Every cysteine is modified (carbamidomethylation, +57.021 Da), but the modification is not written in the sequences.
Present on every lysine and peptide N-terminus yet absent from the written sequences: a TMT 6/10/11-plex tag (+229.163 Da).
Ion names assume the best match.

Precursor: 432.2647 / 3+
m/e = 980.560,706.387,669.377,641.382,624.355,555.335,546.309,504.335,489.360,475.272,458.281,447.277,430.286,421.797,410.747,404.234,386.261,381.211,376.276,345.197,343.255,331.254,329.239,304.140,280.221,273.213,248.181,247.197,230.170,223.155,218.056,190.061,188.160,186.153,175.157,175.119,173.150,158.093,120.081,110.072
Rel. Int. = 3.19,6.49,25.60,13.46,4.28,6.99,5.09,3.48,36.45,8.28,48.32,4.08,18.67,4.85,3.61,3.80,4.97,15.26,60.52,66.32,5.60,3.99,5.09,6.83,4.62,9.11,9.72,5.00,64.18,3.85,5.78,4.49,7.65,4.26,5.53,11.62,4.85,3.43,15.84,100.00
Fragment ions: immonium H 110.072, whole tag 230.170, b1+ 345.197, y1+ 376.276, y5-NH3++ 410.747, a2+ 430.286, b2+ 458.281, y2+ 489.360, b3+ 555.335, a4+ 641.382, b4+ 669.377
Match: DLPNHLK - high, 99%
PTMs: only the fixed ones
Theoretical neutral mass: 1293.7811 Da
Error: -6.8 ppm
Share of listed intensity explained: 71%
Bond coverage: 6 of 6
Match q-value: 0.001
Observed mass: 1293.772 Da

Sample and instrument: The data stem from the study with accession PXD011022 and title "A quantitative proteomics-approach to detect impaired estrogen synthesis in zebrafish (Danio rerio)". The material is from Danio rerio. Sample conditions: material: testis; time: 21 days exposure. Digestion was done with trypsin. Instrument used: Q Exactive.